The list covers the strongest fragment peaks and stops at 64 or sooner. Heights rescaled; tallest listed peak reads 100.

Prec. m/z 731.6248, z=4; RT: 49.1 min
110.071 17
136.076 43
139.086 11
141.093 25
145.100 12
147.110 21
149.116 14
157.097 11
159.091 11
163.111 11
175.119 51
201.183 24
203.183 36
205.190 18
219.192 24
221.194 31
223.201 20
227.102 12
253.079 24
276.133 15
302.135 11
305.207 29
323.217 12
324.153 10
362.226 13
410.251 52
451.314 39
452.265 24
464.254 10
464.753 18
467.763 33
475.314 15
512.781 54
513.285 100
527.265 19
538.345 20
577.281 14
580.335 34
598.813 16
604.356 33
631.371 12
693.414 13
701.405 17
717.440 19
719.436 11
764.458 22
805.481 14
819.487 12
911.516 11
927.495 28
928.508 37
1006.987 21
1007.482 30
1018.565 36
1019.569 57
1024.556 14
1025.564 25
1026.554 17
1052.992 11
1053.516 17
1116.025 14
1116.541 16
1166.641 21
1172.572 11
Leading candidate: (itraq8)-FQIAFPGEFRDDFDDK(itraq8)PDR [almost certain, 99%]
Mass error: -2.1 ppm; Intensity explained: 23%; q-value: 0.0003; Measured neutral mass: 2922.470 Da
Matched peaks: 410.25 [y(4)++], 175.12 [y(1)], 580.34 [b(2)], 467.76 [y(5)++], 1007.48 [y(14)++ isotope], 764.46 [b(4)], 1006.99 [y(14)++], 598.81 [y(7)++], 577.28 [y(11)+++], 1116.03 [y(16)++], 693.41 [b(3)], 819.49 [y(4)], 1052.99 [b(15)++], 911.52 [b(5)], 1172.57 [y(17)++]

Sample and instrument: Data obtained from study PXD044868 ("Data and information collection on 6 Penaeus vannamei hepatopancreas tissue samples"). Sample source (organism): Penaeus vannamei. Digestion was done with trypsin. The instrument used was Q Exactive HF.